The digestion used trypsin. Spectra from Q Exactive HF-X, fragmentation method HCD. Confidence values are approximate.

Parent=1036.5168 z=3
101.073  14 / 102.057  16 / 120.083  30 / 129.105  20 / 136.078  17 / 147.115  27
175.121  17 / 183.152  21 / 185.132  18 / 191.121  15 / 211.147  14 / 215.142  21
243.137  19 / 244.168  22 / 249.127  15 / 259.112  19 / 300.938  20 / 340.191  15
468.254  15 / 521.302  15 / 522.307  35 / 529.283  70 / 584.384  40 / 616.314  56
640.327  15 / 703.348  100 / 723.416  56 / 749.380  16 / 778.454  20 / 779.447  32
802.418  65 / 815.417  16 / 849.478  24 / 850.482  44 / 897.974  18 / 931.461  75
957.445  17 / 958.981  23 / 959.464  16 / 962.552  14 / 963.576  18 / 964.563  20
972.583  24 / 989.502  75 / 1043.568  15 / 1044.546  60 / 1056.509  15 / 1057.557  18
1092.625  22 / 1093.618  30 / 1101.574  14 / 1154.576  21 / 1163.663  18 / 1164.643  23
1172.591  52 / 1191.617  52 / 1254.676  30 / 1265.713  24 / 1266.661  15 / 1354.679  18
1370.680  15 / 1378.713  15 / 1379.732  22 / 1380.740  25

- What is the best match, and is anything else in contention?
  EISEKLDELDPIEQNYFLEVSSPGAER
Conf.: firm

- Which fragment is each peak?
  m/z 175.121: y1
m/z 529.283: y5
m/z 616.314: y6
m/z 703.348: y7
m/z 802.418: y8
m/z 931.461: y9
m/z 1044.546: y10
m/z 1191.617: y11
m/z 1354.679: y12
m/z 243.137: b2
m/z 1057.557: b9
m/z 1172.591: b10
m/z 958.981: b16^2
m/z 1154.576: b10-18
m/z 102.057: a1
m/z 215.142: a2
m/z 183.152: internal-PI-28
m/z 211.147: internal-PI
m/z 340.191: internal-PIE
m/z 468.254: internal-PIEQ
m/z 101.073: Q immonium
m/z 120.083: F immonium
m/z 136.078: Y immonium

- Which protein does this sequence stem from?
  Ribosome maturation factor RimP (rimP, A0A1D2L8M6, Brochothrix thermosphacta), residues 58 to 84.

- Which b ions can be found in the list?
  b2, b9, b10 and b16.